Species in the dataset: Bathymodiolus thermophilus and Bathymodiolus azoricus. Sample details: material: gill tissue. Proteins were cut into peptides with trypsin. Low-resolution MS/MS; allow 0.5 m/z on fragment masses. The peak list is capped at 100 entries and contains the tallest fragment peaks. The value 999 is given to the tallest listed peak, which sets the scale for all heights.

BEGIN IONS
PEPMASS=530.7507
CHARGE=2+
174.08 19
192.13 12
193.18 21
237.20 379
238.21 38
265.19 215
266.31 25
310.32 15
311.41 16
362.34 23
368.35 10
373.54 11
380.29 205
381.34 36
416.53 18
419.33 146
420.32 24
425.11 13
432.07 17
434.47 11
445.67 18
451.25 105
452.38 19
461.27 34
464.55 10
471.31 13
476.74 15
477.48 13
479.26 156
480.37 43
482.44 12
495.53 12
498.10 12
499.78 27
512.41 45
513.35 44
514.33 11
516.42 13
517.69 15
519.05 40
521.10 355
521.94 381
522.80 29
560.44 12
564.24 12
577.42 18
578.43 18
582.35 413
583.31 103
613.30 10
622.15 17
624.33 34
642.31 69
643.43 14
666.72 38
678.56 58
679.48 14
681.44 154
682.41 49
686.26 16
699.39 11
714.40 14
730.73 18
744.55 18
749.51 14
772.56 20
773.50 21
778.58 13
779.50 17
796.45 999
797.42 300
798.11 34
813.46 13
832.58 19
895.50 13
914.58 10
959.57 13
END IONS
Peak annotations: 419.33 -> y4+; 582.35 -> y5+; 681.44 -> y6+; 796.45 -> y7+; 265.19 -> b2+; 380.29 -> b3+; 479.26 -> b4+; 642.31 -> b5+; 461.27 -> b4-H2O+; 624.33 -> b5-H2O+; 237.20 -> a2+; 451.25 -> a4+; 521.94 -> p-H2O++; 381.34 -> b3+ isotope; 420.32 -> y4+ isotope; 583.31 -> y5+ isotope; 643.43 -> b5+ isotope; 682.41 -> y6+ isotope; 797.42 -> y7+ isotope
Match: TYDVYGNTK
Match probability: 99%
Modified residues: none
Elemental formula: C47H69N11O17
Share of listed intensity explained: 72%
Bond coverage: 4 of 8
Observed mass: 1059.487 Da
Order not fixed by the main ion series: T1-Y2, G6-K9